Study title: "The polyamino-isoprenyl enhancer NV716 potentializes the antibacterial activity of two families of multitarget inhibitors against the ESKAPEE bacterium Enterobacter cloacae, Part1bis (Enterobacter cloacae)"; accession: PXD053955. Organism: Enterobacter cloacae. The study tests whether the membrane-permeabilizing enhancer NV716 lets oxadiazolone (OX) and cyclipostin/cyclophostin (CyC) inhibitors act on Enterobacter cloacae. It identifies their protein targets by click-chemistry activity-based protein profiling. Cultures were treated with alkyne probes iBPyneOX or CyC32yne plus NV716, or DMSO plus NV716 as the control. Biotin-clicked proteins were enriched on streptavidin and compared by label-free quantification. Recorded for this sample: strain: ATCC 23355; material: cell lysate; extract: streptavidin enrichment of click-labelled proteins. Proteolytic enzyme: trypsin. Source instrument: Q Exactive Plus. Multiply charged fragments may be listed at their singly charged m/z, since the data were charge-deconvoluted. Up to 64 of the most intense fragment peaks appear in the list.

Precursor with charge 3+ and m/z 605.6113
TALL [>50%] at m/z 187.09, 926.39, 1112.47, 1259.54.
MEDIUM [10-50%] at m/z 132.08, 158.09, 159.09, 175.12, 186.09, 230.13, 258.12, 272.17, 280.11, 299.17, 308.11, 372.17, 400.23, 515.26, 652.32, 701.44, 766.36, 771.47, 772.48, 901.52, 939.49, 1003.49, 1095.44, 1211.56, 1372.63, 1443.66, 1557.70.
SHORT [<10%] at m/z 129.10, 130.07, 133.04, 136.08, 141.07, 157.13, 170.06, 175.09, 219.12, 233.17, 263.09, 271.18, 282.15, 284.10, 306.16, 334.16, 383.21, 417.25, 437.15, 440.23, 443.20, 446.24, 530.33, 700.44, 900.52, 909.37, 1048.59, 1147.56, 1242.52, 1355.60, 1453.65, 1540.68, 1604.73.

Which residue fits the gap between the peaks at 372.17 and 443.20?
The gap comes to 71.03. The residue that fits is alanine (A), residue mass 71.04.

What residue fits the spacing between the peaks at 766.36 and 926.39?
The gap equals 160.03 and corresponds to cysteine (C) with carbamidomethylation, which has a residue mass of 160.03.

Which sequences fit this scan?
#1 AWNALFWC(+57.02)NHDQPR, probability 0.99

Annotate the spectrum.
imm. C(cam): 133.04
y1-NH3: 158.09
imm. W: 159.09
y1: 175.12
int(NA): 186.09
a2: 230.13
b2: 258.12
y2: 272.17
int(NAL): 299.17
int(FW-CO): 306.16
int(FW): 334.16
b3: 372.17
y3-NH3: 383.21
y3: 400.23
b4: 443.20
int(NALF): 446.24
y4: 515.26
y5: 652.32
y6: 766.36
y7-NH3: 909.37
y7: 926.39
y8-NH3: 1095.44
y8: 1112.47
y9-NH3: 1242.52
y9: 1259.54
y10-NH3: 1355.60
y10: 1372.63
y11: 1443.66
y12-NH3: 1540.68
y12: 1557.70

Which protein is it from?
Alpha,alpha-phosphotrehalase (treC, A0A330GCR4), residues 315 to 328 (other genes whose proteins hold it: 3).

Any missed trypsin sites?
The peptide contains none.

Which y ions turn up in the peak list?
y1, y2, y3, y4, y5, y6, y7, y8, y9, y10, y11 and y12.